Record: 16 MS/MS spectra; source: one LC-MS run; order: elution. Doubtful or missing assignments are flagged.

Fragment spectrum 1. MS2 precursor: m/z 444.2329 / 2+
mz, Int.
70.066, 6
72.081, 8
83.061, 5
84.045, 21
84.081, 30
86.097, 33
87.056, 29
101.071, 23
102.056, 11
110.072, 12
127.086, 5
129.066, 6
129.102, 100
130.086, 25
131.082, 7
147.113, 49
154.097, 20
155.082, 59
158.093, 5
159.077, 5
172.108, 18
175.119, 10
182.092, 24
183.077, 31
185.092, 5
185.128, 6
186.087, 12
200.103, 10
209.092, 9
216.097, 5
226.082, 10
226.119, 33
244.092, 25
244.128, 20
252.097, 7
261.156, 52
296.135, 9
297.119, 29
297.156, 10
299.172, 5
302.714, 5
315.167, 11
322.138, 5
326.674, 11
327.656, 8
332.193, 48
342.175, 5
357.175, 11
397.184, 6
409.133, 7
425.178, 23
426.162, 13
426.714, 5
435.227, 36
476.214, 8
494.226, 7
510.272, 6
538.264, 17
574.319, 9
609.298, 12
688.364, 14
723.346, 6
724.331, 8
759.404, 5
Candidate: QALDQANK
Certainty: high
Calculated monoisotopic mass: 886.4508 Da
Explained intensity: 64%
Protein match: Janus kinase and microtubule-interacting protein 3 (JAKMIP3, Q5VZ66)
Neutral mass: 886.451 Da
Annotated peaks: y1-H2O at 129.10, y2 at 261.16, y1 at 147.11, y3 at 332.19, precursor-H2O(2+) at 435.23, Imm-L/I at 86.10, b2-NH3 at 183.08, Imm-K-NH3 at 84.08, Imm-N at 87.06, internal DQ at 244.09, y1-NH3 at 130.09, b2-H2O at 182.09, a1 at 101.07, Imm-Q-NH3 at 84.05, y2-NH3 at 244.13, a2 at 172.11, b5-H2O at 538.26, y6 at 688.36, b6-H2O at 609.30, internal AN at 186.09, internal LDQ at 357.18, y3-NH3 at 315.17, b2 at 200.10, b7-NH3 at 724.33, internal AL at 185.13, b7-H2O at 723.35, internal DQ-CO at 216.10, y7 at 759.40, internal AN-CO at 158.09

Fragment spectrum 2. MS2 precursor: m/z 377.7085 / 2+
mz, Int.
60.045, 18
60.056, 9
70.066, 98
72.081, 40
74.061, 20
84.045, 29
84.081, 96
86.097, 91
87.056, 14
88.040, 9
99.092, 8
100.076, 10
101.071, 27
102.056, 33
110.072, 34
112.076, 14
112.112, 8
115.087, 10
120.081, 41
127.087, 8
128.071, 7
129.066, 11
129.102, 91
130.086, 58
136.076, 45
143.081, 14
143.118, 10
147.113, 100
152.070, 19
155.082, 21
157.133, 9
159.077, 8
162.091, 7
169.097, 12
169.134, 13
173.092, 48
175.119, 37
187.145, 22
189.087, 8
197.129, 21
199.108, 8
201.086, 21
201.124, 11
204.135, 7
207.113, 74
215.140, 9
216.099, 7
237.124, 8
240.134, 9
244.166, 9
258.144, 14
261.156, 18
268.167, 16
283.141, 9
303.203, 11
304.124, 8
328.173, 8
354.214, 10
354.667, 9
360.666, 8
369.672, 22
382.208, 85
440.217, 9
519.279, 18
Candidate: VPGAGEPK
Certainty: low
Neutral mass: 753.402 Da
Annotated peaks: y1 at 147.11, Imm-P at 70.07, Imm-K-NH3 at 84.08, y1-H2O at 129.10, b5 at 382.21, y1-NH3 at 130.09, Imm-V at 72.08, Imm-E at 102.06, Imm-E-H2O at 84.05, b2 at 197.13, a2 at 169.13, a5 at 354.21, y2 at 244.17, internal PGAG at 283.14, y7(2+) at 328.17

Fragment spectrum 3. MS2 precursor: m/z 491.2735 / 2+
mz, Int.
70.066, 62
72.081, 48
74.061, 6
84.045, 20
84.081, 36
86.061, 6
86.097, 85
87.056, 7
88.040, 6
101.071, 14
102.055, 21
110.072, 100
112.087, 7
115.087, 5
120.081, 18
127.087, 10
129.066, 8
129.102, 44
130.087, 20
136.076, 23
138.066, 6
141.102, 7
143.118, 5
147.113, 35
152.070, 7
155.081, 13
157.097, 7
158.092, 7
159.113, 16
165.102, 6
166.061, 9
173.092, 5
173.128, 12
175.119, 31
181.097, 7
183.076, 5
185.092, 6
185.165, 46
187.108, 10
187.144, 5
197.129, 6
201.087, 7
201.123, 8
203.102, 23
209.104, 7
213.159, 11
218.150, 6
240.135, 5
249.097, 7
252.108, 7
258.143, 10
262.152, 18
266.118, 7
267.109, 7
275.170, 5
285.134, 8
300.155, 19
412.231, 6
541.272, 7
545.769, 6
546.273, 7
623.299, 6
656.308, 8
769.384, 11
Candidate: LVIDEHQK
Certainty: high
Calculated monoisotopic mass: 980.5291 Da
Explained intensity: 53%
Protein match: KNL (Kinetochore null) Binding Protein (kbp-1, Q95QB8)
Neutral mass: 980.532 Da
Annotated peaks: Imm-H at 110.07, Imm-L/I at 86.10, Imm-V at 72.08, a2 at 185.17, y1-H2O at 129.10, Imm-K-NH3 at 84.08, y1 at 147.11, Imm-E at 102.06, y1-NH3 at 130.09, Imm-E-H2O at 84.05, Imm-Q at 101.07, b2 at 213.16, y6 at 769.38, y2-NH3 at 258.14, y5 at 656.31, y4 at 541.27, Imm-D at 88.04, y3 at 412.23, y2 at 275.17

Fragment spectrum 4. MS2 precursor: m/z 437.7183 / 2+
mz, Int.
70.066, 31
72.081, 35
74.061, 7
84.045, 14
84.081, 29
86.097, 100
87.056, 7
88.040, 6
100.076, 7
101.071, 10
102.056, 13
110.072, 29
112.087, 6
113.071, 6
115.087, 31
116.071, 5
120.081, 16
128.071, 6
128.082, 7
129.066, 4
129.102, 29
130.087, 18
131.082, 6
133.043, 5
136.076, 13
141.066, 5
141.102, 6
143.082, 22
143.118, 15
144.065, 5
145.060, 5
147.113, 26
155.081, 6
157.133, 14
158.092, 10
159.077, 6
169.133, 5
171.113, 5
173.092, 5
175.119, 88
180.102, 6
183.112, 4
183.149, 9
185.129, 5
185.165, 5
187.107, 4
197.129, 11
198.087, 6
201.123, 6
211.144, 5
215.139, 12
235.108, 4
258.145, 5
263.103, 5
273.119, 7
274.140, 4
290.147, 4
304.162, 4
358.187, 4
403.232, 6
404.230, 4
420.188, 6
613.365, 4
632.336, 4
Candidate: no reliable match
Neutral mass: 873.422 Da

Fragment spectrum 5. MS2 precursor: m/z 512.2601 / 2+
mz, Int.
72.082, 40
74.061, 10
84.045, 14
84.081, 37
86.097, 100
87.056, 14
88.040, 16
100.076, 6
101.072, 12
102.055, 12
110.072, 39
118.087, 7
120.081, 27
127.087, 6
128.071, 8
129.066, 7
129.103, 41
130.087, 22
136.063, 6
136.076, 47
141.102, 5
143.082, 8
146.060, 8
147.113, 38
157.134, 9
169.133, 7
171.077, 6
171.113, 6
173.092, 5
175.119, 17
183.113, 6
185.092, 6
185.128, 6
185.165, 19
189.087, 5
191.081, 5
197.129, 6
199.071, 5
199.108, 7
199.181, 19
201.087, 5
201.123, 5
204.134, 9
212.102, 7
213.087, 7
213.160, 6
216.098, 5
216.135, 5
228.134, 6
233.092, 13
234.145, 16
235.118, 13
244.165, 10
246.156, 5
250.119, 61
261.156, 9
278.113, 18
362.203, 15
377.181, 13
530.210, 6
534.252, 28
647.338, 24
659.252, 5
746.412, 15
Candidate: unidentified
Neutral mass: 1022.506 Da

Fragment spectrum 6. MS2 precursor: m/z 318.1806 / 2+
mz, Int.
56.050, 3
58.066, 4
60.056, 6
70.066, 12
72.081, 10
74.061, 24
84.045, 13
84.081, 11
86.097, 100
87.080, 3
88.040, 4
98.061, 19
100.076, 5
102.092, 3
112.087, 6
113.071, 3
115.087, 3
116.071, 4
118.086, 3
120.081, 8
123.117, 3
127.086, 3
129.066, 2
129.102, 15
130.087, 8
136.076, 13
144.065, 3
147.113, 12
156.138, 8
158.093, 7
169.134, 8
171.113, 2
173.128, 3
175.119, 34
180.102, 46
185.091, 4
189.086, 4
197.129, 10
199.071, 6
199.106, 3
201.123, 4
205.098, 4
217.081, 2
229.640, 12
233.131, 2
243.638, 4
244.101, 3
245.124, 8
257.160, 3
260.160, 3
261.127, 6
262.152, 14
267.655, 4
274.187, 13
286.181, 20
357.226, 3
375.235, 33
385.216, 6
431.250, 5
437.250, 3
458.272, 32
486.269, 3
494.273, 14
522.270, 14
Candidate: unassigned
Neutral mass: 634.347 Da

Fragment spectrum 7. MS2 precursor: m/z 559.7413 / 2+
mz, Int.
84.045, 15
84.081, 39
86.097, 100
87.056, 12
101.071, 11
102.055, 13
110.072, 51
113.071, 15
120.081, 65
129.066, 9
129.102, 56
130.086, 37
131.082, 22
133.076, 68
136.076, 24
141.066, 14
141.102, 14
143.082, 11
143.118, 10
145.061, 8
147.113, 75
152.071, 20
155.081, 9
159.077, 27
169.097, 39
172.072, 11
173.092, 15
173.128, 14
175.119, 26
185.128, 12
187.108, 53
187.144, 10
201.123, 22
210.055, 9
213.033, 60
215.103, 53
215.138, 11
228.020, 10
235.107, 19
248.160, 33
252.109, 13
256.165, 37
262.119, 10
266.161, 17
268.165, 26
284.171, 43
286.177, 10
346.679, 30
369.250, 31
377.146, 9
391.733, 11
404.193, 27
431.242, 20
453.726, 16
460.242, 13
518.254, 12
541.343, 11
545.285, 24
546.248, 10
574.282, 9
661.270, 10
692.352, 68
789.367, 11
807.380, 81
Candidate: none found
Neutral mass: 1117.468 Da

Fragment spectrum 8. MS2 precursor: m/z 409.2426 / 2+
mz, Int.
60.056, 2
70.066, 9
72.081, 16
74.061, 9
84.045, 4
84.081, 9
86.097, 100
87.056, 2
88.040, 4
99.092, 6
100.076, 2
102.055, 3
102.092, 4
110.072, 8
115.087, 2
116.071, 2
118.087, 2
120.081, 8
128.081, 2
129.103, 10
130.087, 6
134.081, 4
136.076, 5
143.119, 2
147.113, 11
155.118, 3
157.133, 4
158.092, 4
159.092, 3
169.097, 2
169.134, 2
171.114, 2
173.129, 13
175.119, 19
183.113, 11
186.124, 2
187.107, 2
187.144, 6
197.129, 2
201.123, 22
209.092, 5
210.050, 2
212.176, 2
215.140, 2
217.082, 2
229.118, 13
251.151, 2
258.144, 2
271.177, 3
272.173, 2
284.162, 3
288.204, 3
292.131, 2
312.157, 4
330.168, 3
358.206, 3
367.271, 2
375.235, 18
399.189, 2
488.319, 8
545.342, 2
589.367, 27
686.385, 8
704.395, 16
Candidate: LDTLSIR
Certainty: high
Other contenders: IDTLSIR [very low]
Mass alone cannot separate the I and L versions.
Calculated monoisotopic mass: 816.4705 Da
Explained intensity: 60%
Neutral mass: 816.471 Da
Annotated peaks (top candidate): Imm-L/I at 86.10, y5 at 589.37, a2 at 201.12, y1 at 175.12, y3 at 375.24, y6 at 704.40, b2 at 229.12, Imm-T at 74.06, y4 at 488.32, y6-H2O at 686.39, internal TL-CO at 187.14, y1-NH3 at 158.09, b3-H2O at 312.16, Imm-D at 88.04, y3-NH3 at 358.21, b3 at 330.17, y2 at 288.20, y2-NH3 at 271.18, internal TL-H2O at 197.13, internal TL at 215.14, internal DT at 217.08

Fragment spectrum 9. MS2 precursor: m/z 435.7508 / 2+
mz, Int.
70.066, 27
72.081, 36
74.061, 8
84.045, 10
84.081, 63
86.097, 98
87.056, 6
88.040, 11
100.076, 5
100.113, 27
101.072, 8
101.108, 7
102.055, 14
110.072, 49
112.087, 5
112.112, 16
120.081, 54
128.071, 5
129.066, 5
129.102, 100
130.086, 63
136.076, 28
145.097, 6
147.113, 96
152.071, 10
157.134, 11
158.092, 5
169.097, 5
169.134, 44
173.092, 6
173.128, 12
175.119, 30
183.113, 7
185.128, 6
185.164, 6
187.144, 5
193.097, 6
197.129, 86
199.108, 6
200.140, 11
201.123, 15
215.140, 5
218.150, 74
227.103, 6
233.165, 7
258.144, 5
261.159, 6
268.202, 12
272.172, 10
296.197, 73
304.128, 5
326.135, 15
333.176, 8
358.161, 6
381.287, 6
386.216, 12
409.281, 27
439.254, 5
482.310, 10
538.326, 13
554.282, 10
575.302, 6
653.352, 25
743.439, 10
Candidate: VPEIVGEK
Certainty: low
Neutral mass: 869.487 Da
Annotated peaks: y1-H2O at 129.10, Imm-L/I at 86.10, y1 at 147.11, b2 at 197.13, y1-NH3 at 130.09, Imm-K-NH3 at 84.08, a2 at 169.13, Imm-V at 72.08, Imm-P at 70.07, Imm-E at 102.06, b5 at 538.33, y7(2+) at 386.22, Imm-E-H2O at 84.05, y3 at 333.18, Imm-K at 101.11, b4 at 439.25, y2-H2O at 258.14

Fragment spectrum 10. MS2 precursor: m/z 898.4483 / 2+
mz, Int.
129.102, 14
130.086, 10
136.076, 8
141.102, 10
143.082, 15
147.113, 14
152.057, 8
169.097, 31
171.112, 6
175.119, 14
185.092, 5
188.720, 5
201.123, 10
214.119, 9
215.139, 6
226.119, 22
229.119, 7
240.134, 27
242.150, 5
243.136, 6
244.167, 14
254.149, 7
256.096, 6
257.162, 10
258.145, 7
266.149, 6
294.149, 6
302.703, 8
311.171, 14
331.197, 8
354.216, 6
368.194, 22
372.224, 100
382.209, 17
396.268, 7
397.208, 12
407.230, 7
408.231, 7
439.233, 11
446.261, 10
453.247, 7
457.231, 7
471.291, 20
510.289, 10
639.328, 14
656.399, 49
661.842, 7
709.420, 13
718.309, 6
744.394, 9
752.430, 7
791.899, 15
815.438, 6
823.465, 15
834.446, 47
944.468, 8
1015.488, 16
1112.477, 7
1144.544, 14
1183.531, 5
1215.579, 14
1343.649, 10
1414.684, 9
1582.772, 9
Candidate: not identified
Neutral mass: 1794.882 Da

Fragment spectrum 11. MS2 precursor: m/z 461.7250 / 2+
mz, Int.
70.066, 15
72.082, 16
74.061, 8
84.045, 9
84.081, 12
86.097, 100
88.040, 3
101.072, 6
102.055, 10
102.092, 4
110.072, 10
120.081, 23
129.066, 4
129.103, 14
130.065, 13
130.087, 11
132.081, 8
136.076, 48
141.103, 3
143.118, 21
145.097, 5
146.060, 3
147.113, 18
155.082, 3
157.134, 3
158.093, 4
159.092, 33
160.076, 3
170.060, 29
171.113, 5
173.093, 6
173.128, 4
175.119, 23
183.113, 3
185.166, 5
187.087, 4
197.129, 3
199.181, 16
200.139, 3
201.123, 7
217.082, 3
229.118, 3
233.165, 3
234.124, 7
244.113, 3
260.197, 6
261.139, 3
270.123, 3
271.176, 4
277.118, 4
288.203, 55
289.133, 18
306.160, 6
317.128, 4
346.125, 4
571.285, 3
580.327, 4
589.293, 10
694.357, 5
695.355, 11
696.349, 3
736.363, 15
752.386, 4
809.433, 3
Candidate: WFEGDIR
Certainty: high
Calculated monoisotopic mass: 921.4345 Da
Explained intensity: 43%
Protein match: Phosphatidylcholine:ceramide cholinephosphotransferase 1 (sms-1, Q9U3D4)
Neutral mass: 921.435 Da
Annotated peaks: Imm-L/I at 86.10, y2 at 288.20, Imm-W at 159.09, y1 at 175.12, Imm-F at 120.08, y6 at 736.36, y5 at 589.29, Imm-E at 102.06, Imm-E-H2O at 84.05, a2 at 306.16, y1-NH3 at 158.09, y2-NH3 at 271.18, Imm-D at 88.04, y5-H2O at 571.29

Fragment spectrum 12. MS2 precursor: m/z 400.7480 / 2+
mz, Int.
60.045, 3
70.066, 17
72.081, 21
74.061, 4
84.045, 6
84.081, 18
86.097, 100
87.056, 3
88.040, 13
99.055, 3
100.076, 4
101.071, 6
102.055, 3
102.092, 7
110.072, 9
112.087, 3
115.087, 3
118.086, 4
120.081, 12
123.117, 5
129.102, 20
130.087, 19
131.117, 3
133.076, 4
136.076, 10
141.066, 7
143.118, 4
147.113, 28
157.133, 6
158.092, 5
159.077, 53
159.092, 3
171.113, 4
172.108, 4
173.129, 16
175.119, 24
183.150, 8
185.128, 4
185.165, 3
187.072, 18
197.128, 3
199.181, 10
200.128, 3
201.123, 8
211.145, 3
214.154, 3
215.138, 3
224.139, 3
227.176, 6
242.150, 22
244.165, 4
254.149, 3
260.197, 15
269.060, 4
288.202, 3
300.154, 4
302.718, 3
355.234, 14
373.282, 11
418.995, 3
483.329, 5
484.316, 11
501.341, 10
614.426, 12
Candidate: DALQLLK
Certainty: low
Other contenders: DAIQIIK [low]
Mass alone cannot separate the I and L versions.
Neutral mass: 799.481 Da
Annotated peaks (top candidate): Imm-L/I at 86.10, a2 at 159.08, y1 at 147.11, internal LQ at 242.15, y1-H2O at 129.10, y1-NH3 at 130.09, b2 at 187.07, Imm-K-NH3 at 84.08, y2 at 260.20, internal LQL at 355.23, a1 at 88.04, y5 at 614.43, y3 at 373.28, y4-NH3 at 484.32, y4 at 501.34, internal LL-CO at 199.18, internal AL-CO at 157.13, Imm-Q at 101.07, Imm-Q-NH3 at 84.05, internal LL at 227.18, y4-H2O at 483.33, b3 at 300.15, internal AL at 185.13, internal LQ-CO at 214.15

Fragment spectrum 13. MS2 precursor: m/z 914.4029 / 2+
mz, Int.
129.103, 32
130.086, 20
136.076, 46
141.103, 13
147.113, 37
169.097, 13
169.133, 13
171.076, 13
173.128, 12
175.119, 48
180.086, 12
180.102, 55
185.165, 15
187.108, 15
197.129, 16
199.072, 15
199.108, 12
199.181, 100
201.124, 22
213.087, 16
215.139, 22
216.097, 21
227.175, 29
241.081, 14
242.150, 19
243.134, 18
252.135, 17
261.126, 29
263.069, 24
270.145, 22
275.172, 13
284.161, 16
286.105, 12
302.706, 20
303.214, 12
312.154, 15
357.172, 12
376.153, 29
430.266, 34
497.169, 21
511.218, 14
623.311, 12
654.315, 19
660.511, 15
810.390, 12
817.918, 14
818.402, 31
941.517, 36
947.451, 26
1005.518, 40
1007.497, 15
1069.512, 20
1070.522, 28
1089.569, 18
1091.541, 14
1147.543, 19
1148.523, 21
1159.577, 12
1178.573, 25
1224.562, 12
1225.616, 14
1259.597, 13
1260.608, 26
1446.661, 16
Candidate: no peptide assigned
Neutral mass: 1826.791 Da

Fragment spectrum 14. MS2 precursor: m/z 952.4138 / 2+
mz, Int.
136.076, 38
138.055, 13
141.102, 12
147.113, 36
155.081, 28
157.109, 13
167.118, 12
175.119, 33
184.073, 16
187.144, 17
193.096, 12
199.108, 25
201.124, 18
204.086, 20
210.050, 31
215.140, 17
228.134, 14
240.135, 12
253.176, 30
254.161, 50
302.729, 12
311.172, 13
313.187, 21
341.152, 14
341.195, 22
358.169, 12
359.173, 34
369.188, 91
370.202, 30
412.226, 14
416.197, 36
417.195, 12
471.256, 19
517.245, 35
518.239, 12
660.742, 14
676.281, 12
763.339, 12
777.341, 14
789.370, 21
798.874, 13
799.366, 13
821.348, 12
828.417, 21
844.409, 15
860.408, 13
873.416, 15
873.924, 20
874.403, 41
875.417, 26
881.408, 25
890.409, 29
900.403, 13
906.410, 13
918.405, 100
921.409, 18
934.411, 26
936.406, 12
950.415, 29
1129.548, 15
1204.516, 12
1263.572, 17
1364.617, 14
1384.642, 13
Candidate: unassigned
Neutral mass: 1902.813 Da

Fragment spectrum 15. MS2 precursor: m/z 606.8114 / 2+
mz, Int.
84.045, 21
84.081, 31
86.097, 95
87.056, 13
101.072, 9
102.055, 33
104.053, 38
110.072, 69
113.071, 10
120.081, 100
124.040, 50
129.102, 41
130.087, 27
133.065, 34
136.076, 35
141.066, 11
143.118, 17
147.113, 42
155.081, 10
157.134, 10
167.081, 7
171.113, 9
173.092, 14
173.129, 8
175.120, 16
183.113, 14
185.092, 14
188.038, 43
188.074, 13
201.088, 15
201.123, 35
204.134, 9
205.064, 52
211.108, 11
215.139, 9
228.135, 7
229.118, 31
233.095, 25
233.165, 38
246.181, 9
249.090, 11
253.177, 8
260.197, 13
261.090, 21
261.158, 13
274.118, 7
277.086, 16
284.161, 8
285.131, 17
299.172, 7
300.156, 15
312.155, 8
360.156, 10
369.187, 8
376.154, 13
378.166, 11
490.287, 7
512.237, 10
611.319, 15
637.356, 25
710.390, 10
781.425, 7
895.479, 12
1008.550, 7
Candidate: no confident match
Neutral mass: 1211.608 Da

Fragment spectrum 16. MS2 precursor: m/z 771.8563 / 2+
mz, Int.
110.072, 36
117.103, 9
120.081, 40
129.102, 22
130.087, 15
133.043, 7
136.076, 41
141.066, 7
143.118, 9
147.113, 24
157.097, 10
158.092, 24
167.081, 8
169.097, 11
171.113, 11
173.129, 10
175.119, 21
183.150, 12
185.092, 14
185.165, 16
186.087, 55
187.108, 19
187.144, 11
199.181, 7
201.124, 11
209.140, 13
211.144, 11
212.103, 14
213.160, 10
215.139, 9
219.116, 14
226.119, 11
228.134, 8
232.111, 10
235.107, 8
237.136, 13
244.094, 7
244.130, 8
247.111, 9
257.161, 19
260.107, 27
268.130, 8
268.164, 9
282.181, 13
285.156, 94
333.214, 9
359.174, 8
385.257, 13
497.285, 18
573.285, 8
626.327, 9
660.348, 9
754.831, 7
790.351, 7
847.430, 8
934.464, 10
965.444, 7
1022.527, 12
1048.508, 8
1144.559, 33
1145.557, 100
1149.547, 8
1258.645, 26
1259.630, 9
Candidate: no reliable match
Neutral mass: 1541.698 Da

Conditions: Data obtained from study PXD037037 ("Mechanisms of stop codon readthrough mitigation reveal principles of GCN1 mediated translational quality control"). The study covers Caenorhabditis elegans and Homo sapiens. The protein sample was treated with trypsin for digestion. Acquired on Q Exactive HF with HCD.